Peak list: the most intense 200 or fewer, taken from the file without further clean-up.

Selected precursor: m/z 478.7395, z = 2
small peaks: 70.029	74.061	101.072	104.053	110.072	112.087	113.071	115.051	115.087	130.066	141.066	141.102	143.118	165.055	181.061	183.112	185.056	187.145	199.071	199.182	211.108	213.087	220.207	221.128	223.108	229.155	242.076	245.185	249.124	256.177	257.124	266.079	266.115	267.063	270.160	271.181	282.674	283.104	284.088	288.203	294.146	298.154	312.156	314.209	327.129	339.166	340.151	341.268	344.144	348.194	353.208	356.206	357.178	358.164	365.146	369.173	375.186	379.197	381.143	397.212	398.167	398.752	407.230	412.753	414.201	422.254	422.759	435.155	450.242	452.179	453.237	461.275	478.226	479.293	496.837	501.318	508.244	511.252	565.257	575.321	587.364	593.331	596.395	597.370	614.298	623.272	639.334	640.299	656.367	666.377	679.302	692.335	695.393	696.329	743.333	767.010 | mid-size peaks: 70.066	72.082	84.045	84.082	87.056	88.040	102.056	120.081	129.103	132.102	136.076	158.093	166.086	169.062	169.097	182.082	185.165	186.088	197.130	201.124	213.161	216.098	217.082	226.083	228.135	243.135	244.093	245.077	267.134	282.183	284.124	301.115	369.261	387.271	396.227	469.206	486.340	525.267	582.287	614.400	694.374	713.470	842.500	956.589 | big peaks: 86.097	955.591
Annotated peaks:
ion	m/z
y1+ +L	132.102
y3+ +NE	375.186
y6+ +PAL	656.367
b2+ +NA	186.088
b3+ +D	301.115
b4+ +P	398.167
b5+ +A	469.206
b6+ +L	582.287
b7+ +N	696.329
y2-H2O+	243.135
y3-H2O+	357.178
y3-NH3+	358.164
y6-NH3+	639.334
b2-NH3+	169.062
b3-H2O+	283.104
b3-NH3+	284.088
b4-NH3+	381.143
b5-NH3+	452.179
b6-NH3+	565.257
b7-NH3+	679.302
a1+	87.056
a2+	158.093
internal PAL	282.183
internal ADP	284.124
internal PALN	396.227
internal PALNE	525.267
imm P	70.066
imm E-H2O	84.045
imm L/I	86.097
imm D	88.040
imm E	102.056
Putative peptide: NADPALNEL
Chance of being right: 99%
PTMs: none; Cleavages seen: 7 of 8; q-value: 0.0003; Observed mass: 955.464 Da

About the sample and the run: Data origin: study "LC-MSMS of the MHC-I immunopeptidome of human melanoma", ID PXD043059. Taxonomy: Homo sapiens. Experimental condition: extract: MHC class I immunoprecipitated peptides. Enzyme field: none; sample not digested. Recorded on orbitrap.